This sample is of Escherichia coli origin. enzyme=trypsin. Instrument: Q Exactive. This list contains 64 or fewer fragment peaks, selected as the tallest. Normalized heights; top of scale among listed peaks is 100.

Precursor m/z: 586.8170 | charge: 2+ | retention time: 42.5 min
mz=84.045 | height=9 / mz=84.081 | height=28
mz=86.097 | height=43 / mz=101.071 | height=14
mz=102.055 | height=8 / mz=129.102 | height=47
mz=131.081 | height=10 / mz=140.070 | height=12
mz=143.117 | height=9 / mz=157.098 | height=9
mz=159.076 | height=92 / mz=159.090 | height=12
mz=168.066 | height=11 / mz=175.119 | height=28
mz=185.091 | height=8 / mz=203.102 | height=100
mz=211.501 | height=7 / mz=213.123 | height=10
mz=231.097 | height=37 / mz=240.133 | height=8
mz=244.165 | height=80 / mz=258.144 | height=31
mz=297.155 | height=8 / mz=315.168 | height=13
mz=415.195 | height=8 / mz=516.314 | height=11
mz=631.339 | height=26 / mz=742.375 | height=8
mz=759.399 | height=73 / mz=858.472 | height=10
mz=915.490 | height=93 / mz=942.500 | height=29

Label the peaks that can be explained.
84.045 = imm. E-H2O, 86.097 = imm. L/I, 101.071 = imm. Q, 102.055 = imm. E, 129.102 = int(GV-CO), 131.081 = a2+, 157.098 = int(GV), 159.076 = b2+, 175.119 = y1+, 240.133 = b3-H2O+, 258.144 = b3+, 297.155 = b4-H2O+, 315.168 = b4+, 516.314 = y4+, 631.339 = y5+, 742.375 = y6-NH3+, 759.399 = y6+, 858.472 = y7+, 915.490 = y8+

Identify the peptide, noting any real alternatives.
  TGVGVQDVLER [secure, 99%]

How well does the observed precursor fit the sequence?
The mass error is -0.2 ppm, as the calculated m/z is 586.8171.

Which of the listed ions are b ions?
b2, b3 and b4.

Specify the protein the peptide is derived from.
Elongation factor 4 (lepA, P60787), residues 165 to 175.

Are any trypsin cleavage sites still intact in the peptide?
Zero missed sites.